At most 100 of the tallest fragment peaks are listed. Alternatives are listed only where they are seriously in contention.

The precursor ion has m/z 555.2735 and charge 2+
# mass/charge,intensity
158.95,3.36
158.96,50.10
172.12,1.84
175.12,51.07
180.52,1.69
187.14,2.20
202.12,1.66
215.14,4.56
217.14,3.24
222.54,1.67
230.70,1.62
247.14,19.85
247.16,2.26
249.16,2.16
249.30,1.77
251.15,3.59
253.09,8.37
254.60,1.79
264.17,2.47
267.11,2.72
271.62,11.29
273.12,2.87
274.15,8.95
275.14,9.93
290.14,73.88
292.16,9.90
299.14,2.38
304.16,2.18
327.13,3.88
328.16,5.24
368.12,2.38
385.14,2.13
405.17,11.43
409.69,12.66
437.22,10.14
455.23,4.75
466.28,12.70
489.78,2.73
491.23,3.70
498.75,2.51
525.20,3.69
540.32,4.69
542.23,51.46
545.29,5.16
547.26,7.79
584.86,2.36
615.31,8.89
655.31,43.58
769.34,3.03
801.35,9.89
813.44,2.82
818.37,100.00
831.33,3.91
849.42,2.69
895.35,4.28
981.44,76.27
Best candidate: KYYLHDDR (confidence 99%)
Modifications: none
Precursor mass error: +2.1 ppm
Explained intensity: 75%
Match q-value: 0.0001
Protein's organism: Rattus norvegicus
Observed mass: 1108.532 Da
Order taken from the database: none
Ions assigned:
* 175.12 = y1+
* 290.14 = y2+
* 405.17 = y3+
* 542.23 = y4+
* 271.62 = y4++
* 655.31 = y5+
* 328.16 = y5++
* 818.37 = y6+
* 409.69 = y6++
* 981.44 = y7+
* 292.16 = b2+
* 455.23 = b3+
* 273.12 = y2-NH3+
* 525.20 = y4-NH3+
* 801.35 = y6-NH3+
* 274.15 = b2-H2O+
* 275.14 = b2-NH3+
* 437.22 = b3-H2O+
* 264.17 = a2+
* 251.15 = int(LH)
* 253.09 = int(HD)
* 299.14 = int(YY-CO)
* 327.13 = int(YY)
* 368.12 = int(HDD)

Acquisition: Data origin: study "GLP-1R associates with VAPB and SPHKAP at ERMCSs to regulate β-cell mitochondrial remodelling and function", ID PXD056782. organism=Rattus norvegicus. The study asks how the activated GLP-1 receptor in pancreatic beta cells links to mitochondrial remodelling. Anti-FLAG co-immunoprecipitates from rat INS-1 832/3 cells stably expressing SNAP/FLAG-tagged human GLP-1R were analysed by label-free LC-MS/MS to define receptor interactors under vehicle versus brief agonist stimulation. Proteolysis: trypsin. Run on Q Exactive, fragmented with HCD.